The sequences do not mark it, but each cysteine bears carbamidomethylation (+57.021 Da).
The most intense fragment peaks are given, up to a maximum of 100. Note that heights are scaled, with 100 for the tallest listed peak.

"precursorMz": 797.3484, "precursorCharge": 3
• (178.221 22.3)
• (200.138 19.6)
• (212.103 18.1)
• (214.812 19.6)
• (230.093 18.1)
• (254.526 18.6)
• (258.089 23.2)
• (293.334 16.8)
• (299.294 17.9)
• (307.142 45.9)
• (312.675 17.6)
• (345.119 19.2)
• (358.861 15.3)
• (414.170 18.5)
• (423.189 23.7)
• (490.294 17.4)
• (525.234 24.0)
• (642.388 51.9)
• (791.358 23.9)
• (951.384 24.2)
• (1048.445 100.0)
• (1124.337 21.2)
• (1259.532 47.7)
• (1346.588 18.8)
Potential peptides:
1. NCQTVLAPCSPNPCENAAVCK (prob. 90%)
Modified residues: only the fixed ones
Molecular formula: C95H156N30O34S4
Theoretical neutral mass: 2389.0283 Da
Precursor mass error: -2.1 ppm
Bonds covered: 6 of 20
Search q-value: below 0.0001
Observed mass: 2389.023 Da
Peak labels:
307.14: y2
791.36: y7
951.38: y8
1048.45: y9
1259.53: y11
1346.59: y12
230.09: internal-PC-CO
258.09: internal-PC
345.12: internal-PCS

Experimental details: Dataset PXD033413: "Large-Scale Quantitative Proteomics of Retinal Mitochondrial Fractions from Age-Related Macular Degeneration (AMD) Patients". In terms of species, the sample is from Homo sapiens. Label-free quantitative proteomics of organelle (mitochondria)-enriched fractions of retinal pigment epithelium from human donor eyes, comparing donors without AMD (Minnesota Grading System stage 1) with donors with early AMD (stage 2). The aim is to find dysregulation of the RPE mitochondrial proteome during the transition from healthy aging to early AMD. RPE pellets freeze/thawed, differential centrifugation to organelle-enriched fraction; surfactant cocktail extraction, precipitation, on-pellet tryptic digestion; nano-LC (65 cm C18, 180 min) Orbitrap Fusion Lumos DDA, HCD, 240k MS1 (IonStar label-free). Recorded for this sample: material: retinal pigment epithelium, organelle-enriched fraction; clinical group: no AMD (Minnesota Grading System stage 1). Proteins were cut into peptides with trypsin. For these measurements the instrument was Orbitrap Fusion Lumos.